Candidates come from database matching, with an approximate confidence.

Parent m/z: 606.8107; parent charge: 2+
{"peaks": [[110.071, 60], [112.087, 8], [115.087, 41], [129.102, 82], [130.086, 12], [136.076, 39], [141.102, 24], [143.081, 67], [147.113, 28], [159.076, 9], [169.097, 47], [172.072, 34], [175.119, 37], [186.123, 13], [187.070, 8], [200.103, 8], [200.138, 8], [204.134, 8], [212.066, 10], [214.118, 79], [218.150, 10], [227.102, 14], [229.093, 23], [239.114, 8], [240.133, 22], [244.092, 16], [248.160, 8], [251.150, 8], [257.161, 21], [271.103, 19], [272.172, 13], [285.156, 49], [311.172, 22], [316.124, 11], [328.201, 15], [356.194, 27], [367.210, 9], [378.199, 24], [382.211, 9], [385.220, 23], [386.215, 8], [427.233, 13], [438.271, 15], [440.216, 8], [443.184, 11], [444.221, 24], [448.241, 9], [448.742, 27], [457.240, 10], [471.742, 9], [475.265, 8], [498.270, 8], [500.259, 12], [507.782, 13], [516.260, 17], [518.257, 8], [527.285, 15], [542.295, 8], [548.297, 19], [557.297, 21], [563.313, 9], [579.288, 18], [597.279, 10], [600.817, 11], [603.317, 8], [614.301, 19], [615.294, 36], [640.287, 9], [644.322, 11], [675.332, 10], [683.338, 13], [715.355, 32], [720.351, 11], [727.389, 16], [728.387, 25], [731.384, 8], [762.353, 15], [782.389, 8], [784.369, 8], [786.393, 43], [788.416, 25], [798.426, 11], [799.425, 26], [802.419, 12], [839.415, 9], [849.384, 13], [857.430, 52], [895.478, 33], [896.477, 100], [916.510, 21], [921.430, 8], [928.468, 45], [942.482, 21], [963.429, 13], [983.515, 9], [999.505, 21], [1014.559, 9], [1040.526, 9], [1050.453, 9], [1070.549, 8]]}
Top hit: AAAAAAAAQMHTK [high]
Theoretical neutral mass: 1211.6081 Da
Error: -1.0 ppm
Cleavages seen: 11 of 12
Taxon: Mus musculus
Neutral mass: 1211.607 Da
Order taken from the database: none
Fragment assignments: 110.071 (imm H) | 115.087 (a_2) | 129.102 (y_1-18) | 130.086 (y_1-17) | 143.081 (b_2) | 147.113 (y_1) | 186.123 (a_3) | 214.118 (b_3) | 248.160 (y_2) | 257.161 (a_4) | 285.156 (b_4) | 328.201 (a_5) | 356.194 (b_5) | 367.210 (y_3-18) | 385.220 (y_3) | 427.233 (b_6) | 498.270 (b_7) | 500.259 (y_10^2) | 516.260 (y_4) | 644.322 (y_5) | 715.355 (y_6) | 786.393 (y_7) | 839.415 (y_8-18) | 857.430 (y_8) | 928.468 (y_9) | 999.505 (y_10) | 1070.549 (y_11)
Looks chimeric with: NGGSPALNNNPR, 2+, precursor 605.80. Ions: 172.072 (b_2) | 175.119 (y_1) | 229.093 (b_3) | 272.172 (y_2) | 316.124 (b_4) | 386.215 (y_3) | 614.301 (y_5) | 727.389 (y_6) | 798.426 (y_7) | 895.478 (y_8)

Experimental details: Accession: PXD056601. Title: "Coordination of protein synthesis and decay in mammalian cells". The material is from Mus musculus. The protease used was trypsin. Run on Orbitrap Exploris 480, fragmented with HCD.